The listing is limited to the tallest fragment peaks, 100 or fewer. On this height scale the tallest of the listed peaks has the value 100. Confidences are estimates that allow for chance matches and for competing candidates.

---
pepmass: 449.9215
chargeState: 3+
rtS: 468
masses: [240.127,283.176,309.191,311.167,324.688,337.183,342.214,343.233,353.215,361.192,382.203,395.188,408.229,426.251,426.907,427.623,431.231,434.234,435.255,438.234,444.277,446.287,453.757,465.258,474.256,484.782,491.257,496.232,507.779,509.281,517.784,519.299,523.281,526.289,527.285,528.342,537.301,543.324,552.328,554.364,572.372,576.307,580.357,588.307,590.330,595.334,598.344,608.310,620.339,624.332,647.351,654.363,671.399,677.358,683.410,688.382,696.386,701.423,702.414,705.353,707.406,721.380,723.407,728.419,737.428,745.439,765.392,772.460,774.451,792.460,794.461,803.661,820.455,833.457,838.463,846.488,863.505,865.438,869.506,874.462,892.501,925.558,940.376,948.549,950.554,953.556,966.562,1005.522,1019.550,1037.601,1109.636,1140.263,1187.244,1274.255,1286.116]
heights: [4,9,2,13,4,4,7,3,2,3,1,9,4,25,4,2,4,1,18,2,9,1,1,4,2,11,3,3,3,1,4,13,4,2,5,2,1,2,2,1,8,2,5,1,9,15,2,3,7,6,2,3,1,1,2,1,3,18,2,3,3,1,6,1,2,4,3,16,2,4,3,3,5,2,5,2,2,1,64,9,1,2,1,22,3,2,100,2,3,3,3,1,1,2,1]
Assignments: 343.233 is y3 +PVK, 444.277 is y4 +T, 572.372 is y5 +K, 701.423 is y6 +E, 772.460 is y7 +A, 869.506 is y8 +P, 435.255 is y8(2+), 966.562 is y9 +P, 1037.601 is y10 +A, 519.299 is y10(2+), 590.330 is y12(2+) +AA, 311.167 is b4, 382.203 is b5 +A, 576.307 is b7 +PP, 647.351 is b8 +A, 1005.522 is b11 +EKT, 554.364 is y5-18, 683.410 is y6-18, 342.214 is y6-18(2+), 426.251 is y8-18(2+), 948.549 is y9-18, 283.176 is a4, 337.183 is int AAPP, 395.188 is int PPAE, 523.281 is int PPAEK, 624.332 is int PPAEKT
First choice: APAAAPPAEKTPVK (very strong, 99%)
Mods: none; Elemental formula: C61H102N16O18; Precursor error: -9.7 ppm; Backbone bonds with an ion: 9 of 13; Specificity: one end was not made by the enzyme; Residues the ladder does not order: A1-P2, P12-K14

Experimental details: The origin of the sample is Sus scrofa domesticus. Experimental condition: material: wound fluid from dressing; time: 24 hours post infection (day 1); extract: endogenous peptides (30 kDa filtrate). Digested with trypsin. The peptides were measured on timsTOF HT.